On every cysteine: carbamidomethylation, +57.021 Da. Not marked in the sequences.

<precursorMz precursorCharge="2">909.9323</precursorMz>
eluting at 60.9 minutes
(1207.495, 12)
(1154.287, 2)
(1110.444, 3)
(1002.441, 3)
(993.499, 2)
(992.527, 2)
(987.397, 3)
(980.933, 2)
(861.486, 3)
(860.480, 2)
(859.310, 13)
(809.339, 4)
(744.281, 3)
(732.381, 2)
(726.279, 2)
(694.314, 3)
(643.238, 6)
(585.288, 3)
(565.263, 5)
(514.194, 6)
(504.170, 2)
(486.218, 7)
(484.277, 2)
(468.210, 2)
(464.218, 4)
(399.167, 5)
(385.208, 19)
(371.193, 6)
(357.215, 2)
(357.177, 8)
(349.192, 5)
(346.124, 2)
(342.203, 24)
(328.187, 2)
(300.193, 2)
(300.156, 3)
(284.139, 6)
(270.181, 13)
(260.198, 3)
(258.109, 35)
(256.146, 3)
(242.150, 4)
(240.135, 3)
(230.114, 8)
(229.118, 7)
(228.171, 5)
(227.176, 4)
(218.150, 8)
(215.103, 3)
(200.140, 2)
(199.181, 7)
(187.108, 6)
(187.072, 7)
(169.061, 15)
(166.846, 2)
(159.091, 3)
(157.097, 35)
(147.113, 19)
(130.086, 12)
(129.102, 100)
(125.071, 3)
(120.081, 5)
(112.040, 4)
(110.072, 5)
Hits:
1) (carb)-LLDVKPWDDETDMAK [0.99]
Modifications: carbamylation on the N-terminus
Theoretical neutral mass: 1817.8506 Da
Mass error: -0.3 ppm
Matched intensity: 62%
Cleavages seen: 13 of 14
Source protein: Elongation factor 1-beta (EEF1B2, P24534)
Protein positions: 143-157
Species: Homo sapiens
Assigned peaks: 129.102 a1 | 157.097 b1 | 147.113 y1 | 385.208 b3 | 270.181 b2 | 1207.495 y10 | 130.086 y1-17 | 218.150 y2 | 229.118 internal LD | 643.238 internal PWDDE | 284.139 internal PW | 187.108 internal DV-28 | 514.194 internal PWDD | 565.263 y5 | 399.167 internal PWD | 349.192 y3 | 228.171 internal VK | 809.339 y7 | 464.218 y4 | 256.146 internal PW-28 | 159.091 W immonium | 744.281 internal PWDDET | 1110.444 y9 | 215.103 internal DV | 694.314 y6 | 200.140 y2-18 | 992.527 b8-18 | 346.124 internal DET | 357.215 a3 | 328.187 internal LDV | 484.277 b4 | 993.499 b8-17

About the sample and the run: The material is from Homo sapiens. The sample: clinical group: histologically normal; time: adult; material: monocytes; extract: basic reversed-phase peptide fractionation; method: basic reversed-phase fractionation, LTQ Orbitrap Velos; fraction: 09. Note that fragmentation was by HCD.